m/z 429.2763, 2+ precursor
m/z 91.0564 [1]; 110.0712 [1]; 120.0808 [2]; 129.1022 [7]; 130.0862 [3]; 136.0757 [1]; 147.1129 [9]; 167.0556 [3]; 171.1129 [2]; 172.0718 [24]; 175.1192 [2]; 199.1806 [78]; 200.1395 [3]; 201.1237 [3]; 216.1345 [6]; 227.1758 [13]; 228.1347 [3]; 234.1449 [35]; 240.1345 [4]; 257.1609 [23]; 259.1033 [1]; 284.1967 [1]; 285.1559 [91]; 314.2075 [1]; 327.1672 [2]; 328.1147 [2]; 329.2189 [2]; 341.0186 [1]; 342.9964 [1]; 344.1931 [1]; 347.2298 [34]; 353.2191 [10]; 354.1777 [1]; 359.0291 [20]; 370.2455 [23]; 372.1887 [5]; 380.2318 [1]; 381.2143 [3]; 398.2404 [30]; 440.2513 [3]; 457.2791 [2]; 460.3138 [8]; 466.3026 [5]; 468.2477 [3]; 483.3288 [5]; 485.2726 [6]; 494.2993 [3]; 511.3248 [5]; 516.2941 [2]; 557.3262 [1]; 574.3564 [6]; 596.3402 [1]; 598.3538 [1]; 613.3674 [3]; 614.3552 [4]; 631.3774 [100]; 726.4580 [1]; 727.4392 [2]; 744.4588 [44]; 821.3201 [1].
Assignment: LLGNIISK
Estimated probability: 80%
Close rivals: ILGNIISK - 20%
The sequence fits with Ile and with Leu.
Observed mass: 856.538 Da
Assignments, assuming the first:
631.3774,y6
285.1559,int LGN
199.1806,a2
744.4588,y7
234.1449,y2
347.2298,y3
398.2404,b4
172.0718,int GN
370.2455,a4
227.1758,b2
147.1129,y1
460.3138,y4
129.1022,y1-H2O
574.3564,y5
216.1345,y2-H2O
483.3288,a5
511.3248,b5
614.3552,y6-NH3
494.2993,b5-NH3
130.0862,y1-NH3
228.1347,int NI
201.1237,int IS
381.2143,b4-NH3
200.1395,int NI-CO
613.3674,y6-H2O
329.2189,y3-H2O
171.1129,int LG
727.4392,y7-NH3
314.2075,int IIS
284.1967,b3
557.3262,y5-NH3
726.4580,y7-H2O
380.2318,b4-H2O

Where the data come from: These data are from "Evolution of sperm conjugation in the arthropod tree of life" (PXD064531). Sample conditions: organism: Cuerna striata; material: spermatostyles (pooled from several males); extract: SDS-PAGE gel slice, in-gel tryptic digest; fraction: gel slice 2. Proteins were cut into peptides with trypsin. The mass spectrometer used for acquisition was Orbitrap Fusion Lumos.